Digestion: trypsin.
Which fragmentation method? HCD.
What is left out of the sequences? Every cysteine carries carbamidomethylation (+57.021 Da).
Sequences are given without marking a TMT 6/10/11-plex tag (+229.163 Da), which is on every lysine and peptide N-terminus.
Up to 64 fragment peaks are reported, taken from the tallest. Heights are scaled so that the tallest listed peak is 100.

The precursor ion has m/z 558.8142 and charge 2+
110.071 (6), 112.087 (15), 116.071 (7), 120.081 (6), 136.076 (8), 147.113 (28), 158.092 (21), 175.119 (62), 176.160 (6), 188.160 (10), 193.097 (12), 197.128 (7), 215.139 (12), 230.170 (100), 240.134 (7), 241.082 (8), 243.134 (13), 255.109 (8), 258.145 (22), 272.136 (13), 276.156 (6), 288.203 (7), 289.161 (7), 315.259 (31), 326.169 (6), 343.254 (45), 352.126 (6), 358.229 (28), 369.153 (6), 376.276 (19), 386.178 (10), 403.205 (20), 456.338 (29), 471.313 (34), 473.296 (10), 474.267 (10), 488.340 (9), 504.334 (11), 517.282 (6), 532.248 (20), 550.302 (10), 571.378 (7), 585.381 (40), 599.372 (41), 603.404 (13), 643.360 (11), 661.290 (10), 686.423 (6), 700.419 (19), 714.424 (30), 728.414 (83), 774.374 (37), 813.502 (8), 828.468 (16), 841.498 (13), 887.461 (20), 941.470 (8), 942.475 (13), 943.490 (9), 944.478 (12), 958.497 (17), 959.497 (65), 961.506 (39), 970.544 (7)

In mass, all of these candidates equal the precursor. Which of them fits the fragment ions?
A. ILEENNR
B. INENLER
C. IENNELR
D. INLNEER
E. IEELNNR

Final answer: A, ILEENNR. Per candidate, the matched b and y ions number 11 for A, 3 for B, 4 for C, 3 for D and 7 for E.

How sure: secure, 99%
Peaks accounted for: imm R-NH3 (112.09), y1-NH3 (158.09), y1 (175.12), cleaved tag (230.17), y2-NH3 (272.14), y2 (289.16), a1 (315.26), b1 (343.25), y3-NH3 (386.18), y3 (403.21), b2 (456.34), y4 (532.25), parent-NH3++ (550.30), b3 (585.38), y5 (661.29), b4 (714.42), y6 (774.37), b5 (828.47)